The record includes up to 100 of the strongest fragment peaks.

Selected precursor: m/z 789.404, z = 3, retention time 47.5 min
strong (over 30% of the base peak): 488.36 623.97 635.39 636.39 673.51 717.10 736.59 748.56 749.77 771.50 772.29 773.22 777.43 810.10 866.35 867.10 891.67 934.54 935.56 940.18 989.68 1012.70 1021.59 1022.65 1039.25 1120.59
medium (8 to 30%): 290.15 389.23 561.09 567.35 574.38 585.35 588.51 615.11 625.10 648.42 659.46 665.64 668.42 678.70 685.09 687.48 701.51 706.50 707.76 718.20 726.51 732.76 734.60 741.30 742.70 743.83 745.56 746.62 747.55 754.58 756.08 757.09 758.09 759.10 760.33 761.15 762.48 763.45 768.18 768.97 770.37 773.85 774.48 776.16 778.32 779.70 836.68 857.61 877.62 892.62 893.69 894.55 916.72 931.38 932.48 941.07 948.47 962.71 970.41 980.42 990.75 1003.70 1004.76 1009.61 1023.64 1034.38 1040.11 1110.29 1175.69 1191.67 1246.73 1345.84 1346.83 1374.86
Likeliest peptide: TIQELGQNQYAVSGEIFVVDR, 99%
Molecular formula: C104H164N28O35; Monoisotopic mass: 2365.1914 Da; Explained intensity: 51%; Backbone bonds with an ion: 13 of 20; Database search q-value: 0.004; Organism: Homo sapiens; Measured neutral mass: 2365.190 Da
Peak assignments:
290.15,y2
389.23,y3
488.36,y4
561.09,y10²⁺
567.35,b5-H2O
585.35,b5
588.51,b10²⁺
623.97,b11²⁺
635.39,y5
636.39,y5 13C
673.51,b12²⁺
717.10,b13²⁺
736.59,b14-H2O²⁺
745.56,b14²⁺
748.56,y6
770.37,b7
810.10,b15²⁺
857.61,b16-H2O²⁺
866.35,b16²⁺
877.62,y7
891.67,y16²⁺
934.54,y8
935.56,y8 13C
940.18,b17²⁺
989.68,b18²⁺
1012.70,y18²⁺
1021.59,y9
1022.65,y9 13C
1039.25,b19²⁺
1120.59,y10
1175.69,b10
1191.67,y11
1246.73,b11

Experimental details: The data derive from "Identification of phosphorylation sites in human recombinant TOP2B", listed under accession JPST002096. Organism(s): Homo sapiens. The sample: strain: HEK293 (protein source); material: recombinant deubiquitinated TOP2B protein, gel band; treatment: none (ERK storage buffer); method: nano C18 LC-MS/MS, LTQ-Orbitrap Velos Pro, CID top-10. Digested with trypsin. The technique used to fragment the peptides was CID. Low-resolution MS/MS; allow 0.5 m/z on fragment masses.